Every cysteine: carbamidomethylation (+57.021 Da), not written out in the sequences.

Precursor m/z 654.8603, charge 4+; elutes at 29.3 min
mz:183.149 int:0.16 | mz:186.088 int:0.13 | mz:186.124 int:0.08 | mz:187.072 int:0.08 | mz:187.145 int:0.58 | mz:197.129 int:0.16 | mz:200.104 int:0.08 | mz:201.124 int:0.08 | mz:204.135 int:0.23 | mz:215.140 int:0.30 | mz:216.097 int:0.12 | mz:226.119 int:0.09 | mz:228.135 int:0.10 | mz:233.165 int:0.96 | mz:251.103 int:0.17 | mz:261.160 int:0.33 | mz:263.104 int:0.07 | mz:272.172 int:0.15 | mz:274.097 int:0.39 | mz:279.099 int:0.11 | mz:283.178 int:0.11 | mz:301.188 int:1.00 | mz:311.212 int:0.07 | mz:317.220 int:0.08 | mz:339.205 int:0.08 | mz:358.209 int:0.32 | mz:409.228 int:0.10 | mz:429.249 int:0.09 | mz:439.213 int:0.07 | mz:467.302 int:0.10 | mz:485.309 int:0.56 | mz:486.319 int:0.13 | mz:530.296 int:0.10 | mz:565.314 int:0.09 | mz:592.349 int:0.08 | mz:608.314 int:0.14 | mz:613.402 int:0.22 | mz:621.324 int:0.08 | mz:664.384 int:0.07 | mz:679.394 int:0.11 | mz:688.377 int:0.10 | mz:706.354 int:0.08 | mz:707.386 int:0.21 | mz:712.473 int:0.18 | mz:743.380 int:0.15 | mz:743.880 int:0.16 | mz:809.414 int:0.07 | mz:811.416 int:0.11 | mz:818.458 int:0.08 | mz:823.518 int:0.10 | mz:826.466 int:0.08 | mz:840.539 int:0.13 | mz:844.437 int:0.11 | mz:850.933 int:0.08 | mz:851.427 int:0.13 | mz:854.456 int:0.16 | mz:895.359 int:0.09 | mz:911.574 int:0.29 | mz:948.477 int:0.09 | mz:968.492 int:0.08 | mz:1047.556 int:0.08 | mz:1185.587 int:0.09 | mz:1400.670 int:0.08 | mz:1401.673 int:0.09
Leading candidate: LTINM(ox)VDRVLFDSGQAQVKPAGLK
Certainty: probable
Competing matches: none close
PTMs: oxidation on M5
Chemical formula: C115H194N32O35S
Precursor error: +0.6 ppm
Bonds covered: 9 of 23
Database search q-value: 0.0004
From protein: OmpA-like domain-containing protein (NITMOv2_2507, A0A0K2GD97)
Species: Nitrospira moscoviensis
Residues whose order the peaks leave open: L1-T2, I3-V6, D7-D12, S13-Q15, P20-A21, G22-K24
Ions assigned:
m/z 317.22: y3 +GLK
m/z 485.31: y5 +PA
m/z 613.40: y6 +K
m/z 712.47: y7 +V
m/z 840.54: y8 +Q
m/z 911.57: y9 +A
m/z 592.35: y12^2 +SGQ
m/z 215.14: b2 +LT
m/z 688.38: b6
m/z 823.52: y8-17
m/z 197.13: b2-18
m/z 844.44: b15-18^2
m/z 187.15: a2
m/z 226.12: internal PAG
m/z 339.21: internal PAGL

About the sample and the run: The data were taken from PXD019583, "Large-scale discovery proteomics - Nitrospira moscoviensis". Organism of origin: Nitrospira moscoviensis. The sample: strain: M-1; genome: NZ_CP011801.1; material: cells; medium: NOB mineral salts medium with nitrite; setting: membrane bioreactor, steady state; extract: membrane protein fraction (DDM solubilised). Protease for the digest: trypsin. Spectrometer: Q Exactive.